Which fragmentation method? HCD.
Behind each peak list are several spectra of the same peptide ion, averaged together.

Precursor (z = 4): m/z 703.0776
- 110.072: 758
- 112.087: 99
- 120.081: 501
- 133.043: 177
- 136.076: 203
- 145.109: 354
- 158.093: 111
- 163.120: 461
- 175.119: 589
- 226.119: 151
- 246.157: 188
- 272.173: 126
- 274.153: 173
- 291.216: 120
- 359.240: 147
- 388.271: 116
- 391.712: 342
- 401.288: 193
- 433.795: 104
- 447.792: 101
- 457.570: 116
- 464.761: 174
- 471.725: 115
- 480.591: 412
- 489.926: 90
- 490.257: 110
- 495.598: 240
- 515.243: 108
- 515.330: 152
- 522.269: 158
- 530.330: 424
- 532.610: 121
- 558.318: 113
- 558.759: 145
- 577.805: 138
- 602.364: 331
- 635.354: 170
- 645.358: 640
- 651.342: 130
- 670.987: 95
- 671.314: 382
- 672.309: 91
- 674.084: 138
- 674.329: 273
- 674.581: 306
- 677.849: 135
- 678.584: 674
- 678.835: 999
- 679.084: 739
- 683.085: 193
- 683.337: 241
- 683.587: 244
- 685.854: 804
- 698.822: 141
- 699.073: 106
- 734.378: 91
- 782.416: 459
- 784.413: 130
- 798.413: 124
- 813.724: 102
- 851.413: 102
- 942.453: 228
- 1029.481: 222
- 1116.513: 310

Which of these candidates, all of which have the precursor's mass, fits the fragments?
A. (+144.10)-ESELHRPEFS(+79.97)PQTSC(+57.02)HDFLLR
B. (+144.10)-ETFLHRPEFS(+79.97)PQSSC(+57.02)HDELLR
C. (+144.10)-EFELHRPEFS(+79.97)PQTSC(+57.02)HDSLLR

Best fit: B
Matched b and y ions stand at 3 for A, 19 for B and 3 for C.

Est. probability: 0.99
Assignments: y(1) 175.12, y(3) 401.29, y(4) 530.33, y(5) 645.36, y(6) 782.42, y(6) 2+ 391.71, y(7) 942.45, y(7) 2+ 471.73, y(8) 1029.48, y(8) 2+ 515.24, y(9) 1116.51, y(9) 2+ 558.76, y(11) 2+ 671.31, b(1) 274.15, b(3) 522.27, b(4) 635.35, b(6) 2+ 464.76, b(8) 2+ 577.81, b(9) 2+ 651.34, y(1)-NH3 158.09, b(10)-H3PO4 2+ 685.85, b(11)-H3PO4 2+ 734.38, b(12)-H3PO4 2+ 798.41, a(1) 246.16, parent-H3PO4 4+ 678.58, parent-NH3 4+ 698.82, PQ internal 226.12, imm H 110.07, imm R-NH3 112.09, imm F 120.08, imm C(cam) 133.04, tag ion 145.11, parent-H3PO4 4+ iso1 678.84, parent-H3PO4 4+ iso2 679.08, parent-NH3 4+ iso1 699.07